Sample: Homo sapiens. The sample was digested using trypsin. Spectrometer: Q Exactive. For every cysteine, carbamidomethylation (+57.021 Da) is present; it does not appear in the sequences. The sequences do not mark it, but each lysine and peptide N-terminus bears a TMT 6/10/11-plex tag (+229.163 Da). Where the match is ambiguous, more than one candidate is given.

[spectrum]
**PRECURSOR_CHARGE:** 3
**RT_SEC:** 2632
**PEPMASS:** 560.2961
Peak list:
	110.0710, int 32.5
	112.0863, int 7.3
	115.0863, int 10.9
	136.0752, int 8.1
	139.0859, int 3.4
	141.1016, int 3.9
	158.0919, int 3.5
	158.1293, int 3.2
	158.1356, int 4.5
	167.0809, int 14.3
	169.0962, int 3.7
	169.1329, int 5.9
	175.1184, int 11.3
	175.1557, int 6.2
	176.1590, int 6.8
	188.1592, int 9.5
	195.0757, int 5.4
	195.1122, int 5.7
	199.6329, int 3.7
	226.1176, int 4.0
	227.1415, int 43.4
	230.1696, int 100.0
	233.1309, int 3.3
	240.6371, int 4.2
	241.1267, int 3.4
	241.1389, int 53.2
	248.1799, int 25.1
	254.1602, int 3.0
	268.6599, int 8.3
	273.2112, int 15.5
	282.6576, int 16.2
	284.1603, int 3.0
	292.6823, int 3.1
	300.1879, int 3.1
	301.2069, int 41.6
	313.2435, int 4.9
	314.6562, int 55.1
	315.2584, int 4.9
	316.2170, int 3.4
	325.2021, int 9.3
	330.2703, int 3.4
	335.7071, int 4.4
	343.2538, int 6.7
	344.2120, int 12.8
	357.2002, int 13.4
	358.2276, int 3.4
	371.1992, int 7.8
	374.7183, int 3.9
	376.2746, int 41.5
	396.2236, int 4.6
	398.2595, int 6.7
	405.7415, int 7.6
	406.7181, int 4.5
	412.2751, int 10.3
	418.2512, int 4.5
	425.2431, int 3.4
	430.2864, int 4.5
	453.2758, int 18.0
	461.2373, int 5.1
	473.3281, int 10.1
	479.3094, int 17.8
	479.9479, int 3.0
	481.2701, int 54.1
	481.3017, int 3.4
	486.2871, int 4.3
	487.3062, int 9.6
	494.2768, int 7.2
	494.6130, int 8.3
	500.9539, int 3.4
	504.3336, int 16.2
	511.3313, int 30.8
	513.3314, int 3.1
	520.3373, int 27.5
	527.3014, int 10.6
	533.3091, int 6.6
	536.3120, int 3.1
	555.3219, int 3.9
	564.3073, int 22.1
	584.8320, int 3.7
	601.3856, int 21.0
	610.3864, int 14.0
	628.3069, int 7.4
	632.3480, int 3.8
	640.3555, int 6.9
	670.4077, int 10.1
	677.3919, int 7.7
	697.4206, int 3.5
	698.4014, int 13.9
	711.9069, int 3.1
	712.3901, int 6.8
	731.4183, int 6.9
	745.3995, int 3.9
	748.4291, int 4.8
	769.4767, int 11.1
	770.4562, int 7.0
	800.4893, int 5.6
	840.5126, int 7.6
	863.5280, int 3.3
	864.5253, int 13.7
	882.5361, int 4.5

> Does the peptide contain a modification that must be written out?
Yes. Modification entry: oxidation on M4 and phosphorylation on S8.

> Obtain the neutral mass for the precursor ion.
It comes to 1677.866 Da, via (m/z − 1.00728) × 3.

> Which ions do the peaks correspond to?
376.27: y1, 504.33: y2, 601.39: y3, 344.21: b2, 481.27: b3, 241.14: b3²⁺, 628.31: b4, 314.66: b4²⁺, 371.20: b5²⁺, 406.72: b6²⁺, 487.31: y2-NH3, 292.68: y3-NH3²⁺, 670.41: y4-H3PO4, 335.71: y4-H3PO4²⁺, 769.48: y5-H3PO4, 840.51: y6-H3PO4, 461.24: y6-NH3²⁺, 564.31: b4-CH4SO, 677.39: b5-CH4SO, 748.43: b6-CH4SO, 316.22: a2, 453.28: a3, 110.07: imm. H, 230.17: tag ion

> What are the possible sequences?
GGHM(ox)IAVS(ph)PQK - near certain, 99%

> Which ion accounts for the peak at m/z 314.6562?
m/z 314.6562: b4²⁺, the first 4 residues (GGHM), charge 2+.

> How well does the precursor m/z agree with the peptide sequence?
Taking 560.2966 as the calculated m/z, the error equals -0.9 ppm.

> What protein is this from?
YEATS domain-containing protein 2 (YEATS2, Q9ULM3), residues 620 to 630.